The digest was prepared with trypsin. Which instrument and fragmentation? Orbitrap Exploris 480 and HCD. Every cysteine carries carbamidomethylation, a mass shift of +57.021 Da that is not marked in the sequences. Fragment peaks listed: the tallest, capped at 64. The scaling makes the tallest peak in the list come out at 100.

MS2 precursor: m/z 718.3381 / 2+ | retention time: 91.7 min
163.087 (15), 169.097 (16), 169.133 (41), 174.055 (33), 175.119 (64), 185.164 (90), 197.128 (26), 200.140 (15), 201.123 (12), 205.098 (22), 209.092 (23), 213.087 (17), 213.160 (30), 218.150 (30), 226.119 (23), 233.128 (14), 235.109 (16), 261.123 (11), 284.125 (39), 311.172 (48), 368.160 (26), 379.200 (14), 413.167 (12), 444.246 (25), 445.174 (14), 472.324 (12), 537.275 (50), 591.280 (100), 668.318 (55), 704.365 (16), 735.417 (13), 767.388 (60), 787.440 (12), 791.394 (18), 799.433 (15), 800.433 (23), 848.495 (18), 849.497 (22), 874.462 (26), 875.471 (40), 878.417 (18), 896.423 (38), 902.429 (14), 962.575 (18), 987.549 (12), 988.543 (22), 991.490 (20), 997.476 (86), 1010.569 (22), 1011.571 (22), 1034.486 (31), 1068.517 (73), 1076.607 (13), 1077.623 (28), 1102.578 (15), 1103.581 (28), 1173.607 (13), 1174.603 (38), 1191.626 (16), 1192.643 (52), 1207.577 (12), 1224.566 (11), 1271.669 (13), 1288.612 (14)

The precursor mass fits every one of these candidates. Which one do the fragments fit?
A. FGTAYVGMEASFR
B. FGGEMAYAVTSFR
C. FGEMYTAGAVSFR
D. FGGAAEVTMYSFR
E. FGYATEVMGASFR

Result: E, FGYATEVMGASFR.

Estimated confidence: very high
Fragment annotation: 175.119 y1, 537.275 y5, 668.318 y6, 767.388 y7, 896.423 y8, 997.476 y9, 1068.517 y10, 1288.612 y12, 205.098 b2, 368.160 b3, 878.417 y8-18
Apparently also in the isolation window: YPADLSEADLLAR [z=2] - 261.123 b2, 472.324 y4, 874.462 y8, 987.549 y9, 1102.578 y10, 1173.607 y11